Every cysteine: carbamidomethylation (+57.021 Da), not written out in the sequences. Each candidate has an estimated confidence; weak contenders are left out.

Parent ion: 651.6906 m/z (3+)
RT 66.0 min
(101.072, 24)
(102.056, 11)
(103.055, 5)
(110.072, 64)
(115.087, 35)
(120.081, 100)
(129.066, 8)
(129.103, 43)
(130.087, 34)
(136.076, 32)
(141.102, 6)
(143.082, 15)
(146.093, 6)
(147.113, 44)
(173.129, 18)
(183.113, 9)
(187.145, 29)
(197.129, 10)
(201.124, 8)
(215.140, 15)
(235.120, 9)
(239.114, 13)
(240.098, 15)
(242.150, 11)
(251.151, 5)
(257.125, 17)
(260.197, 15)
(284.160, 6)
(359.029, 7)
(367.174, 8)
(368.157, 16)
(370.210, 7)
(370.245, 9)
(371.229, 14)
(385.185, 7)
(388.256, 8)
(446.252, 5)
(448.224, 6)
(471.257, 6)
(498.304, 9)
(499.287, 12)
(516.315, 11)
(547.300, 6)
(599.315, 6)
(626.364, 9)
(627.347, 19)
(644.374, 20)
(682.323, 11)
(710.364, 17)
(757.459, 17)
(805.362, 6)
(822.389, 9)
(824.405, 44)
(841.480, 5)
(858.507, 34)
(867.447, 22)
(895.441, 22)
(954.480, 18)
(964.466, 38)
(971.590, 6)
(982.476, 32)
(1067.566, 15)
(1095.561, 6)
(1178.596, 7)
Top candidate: (+43.01)-VFRTYNASITLQQQLK 99%
PTMs: carbamylation on the N-terminus
Explained intensity: 80%
Protein match: DNA topoisomerase 1 (TOP1, P11387)
Residues: 588-603
Observed mass: 1952.050 Da
Interpreted peaks: 101.072 = Imm-Q; 115.087 = a1; 120.081 = Imm-F; 129.103 = y1-H2O; 130.087 = y1-NH3; 136.076 = Imm-Y; 143.082 = b1; 147.113 = y1; 173.129 = internal SI-CO; 183.113 = internal SI-H2O; 187.145 = internal IT-CO; 197.129 = internal IT-H2O; 201.124 = internal SI; 215.140 = internal IT; 242.150 = internal LQ; 257.125 = internal QQ; 260.197 = y2; 370.210 = internal LQQ; 370.245 = y3-H2O; 371.229 = y3-NH3; 385.185 = internal QQQ; 388.256 = y3; 446.252 = b3; 448.224 = b7++; 471.257 = internal TLQQ; 498.304 = y4-H2O; 499.287 = y4-NH3; 516.315 = y4; 547.300 = b4; 627.347 = y5-NH3; 644.374 = y5; 710.364 = b5; 757.459 = y6; 824.405 = b6; 841.480 = y7-NH3; 858.507 = y7; 867.447 = a7; 895.441 = b7; 954.480 = a8; 964.466 = b8-H2O; 971.590 = y8; 982.476 = b8; 1067.566 = a9; 1095.561 = b9; 1178.596 = b10-H2O

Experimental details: The origin of the sample is Homo sapiens. Conditions of this sample: material: cells; method: Q Exactive LC-MS/MS. For these spectra the fragmentation method was HCD.